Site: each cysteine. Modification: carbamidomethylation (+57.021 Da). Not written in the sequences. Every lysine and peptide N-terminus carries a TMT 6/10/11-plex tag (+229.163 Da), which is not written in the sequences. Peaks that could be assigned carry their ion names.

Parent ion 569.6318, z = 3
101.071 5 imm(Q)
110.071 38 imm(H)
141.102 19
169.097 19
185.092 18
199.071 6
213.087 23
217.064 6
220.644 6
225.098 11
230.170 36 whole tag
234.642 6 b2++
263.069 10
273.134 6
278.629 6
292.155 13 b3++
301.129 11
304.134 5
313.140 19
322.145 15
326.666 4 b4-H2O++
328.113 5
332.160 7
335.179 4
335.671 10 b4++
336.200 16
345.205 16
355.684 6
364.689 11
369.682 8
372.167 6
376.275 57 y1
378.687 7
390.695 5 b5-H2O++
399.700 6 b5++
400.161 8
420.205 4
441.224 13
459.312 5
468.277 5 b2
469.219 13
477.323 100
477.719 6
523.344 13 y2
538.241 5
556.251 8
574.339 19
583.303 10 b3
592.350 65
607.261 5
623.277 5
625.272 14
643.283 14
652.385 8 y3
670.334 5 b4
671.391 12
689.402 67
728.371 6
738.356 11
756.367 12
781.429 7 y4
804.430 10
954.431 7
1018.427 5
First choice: THDSQQEEFK
Assignment confidence: 99%
PTMs: only the fixed ones
Formula: C68[13C]8H117N17[15N]2O25
Precursor error: +3.4 ppm
Intensity explained: 25%
Bond coverage: 8 of 9
From protein: Rho guanine nucleotide exchange factor 5 (Arhgef5, E9PT59)
Species: Rattus norvegicus
Stretches of unproven order: T1-H2

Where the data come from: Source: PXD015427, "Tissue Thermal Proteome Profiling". Species sampled: Rattus norvegicus. Digestion enzyme: trypsin. Setup: Q Exactive, HCD.